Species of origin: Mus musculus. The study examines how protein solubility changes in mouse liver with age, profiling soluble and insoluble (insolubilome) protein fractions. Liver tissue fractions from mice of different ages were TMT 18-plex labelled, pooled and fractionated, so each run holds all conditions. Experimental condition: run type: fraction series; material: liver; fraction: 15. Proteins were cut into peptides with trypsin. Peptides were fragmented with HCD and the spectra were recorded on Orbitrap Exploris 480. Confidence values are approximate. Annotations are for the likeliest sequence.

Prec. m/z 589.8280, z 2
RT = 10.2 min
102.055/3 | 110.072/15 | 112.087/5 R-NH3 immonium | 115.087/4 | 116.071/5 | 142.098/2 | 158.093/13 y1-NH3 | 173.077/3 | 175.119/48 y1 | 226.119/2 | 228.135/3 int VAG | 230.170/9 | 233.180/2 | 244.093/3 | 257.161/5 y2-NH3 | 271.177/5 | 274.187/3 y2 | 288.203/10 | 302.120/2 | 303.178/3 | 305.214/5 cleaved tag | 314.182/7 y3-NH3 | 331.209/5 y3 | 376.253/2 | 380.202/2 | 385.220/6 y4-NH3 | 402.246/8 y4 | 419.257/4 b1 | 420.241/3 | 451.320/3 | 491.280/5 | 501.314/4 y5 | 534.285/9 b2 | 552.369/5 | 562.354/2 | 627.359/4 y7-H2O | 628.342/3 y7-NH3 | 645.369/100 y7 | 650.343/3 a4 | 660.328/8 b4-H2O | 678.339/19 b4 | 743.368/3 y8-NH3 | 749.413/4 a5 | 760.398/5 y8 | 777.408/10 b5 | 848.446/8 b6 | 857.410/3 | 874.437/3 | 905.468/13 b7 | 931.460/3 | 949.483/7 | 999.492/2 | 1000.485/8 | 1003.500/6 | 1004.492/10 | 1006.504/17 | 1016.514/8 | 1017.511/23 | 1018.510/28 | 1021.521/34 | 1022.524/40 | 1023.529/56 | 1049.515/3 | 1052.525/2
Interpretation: (tmtpro)-NDGSVAGVR, probability 99%
Modified residues: a TMTpro tag on the N-terminus
Theoretical neutral mass: 1177.6376 Da
Backbone bonds with an ion: 7 of 8
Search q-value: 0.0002
Organism: Mus musculus
Precursor neutral mass: 1177.641 Da
Residues the ladder does not order: G3-S4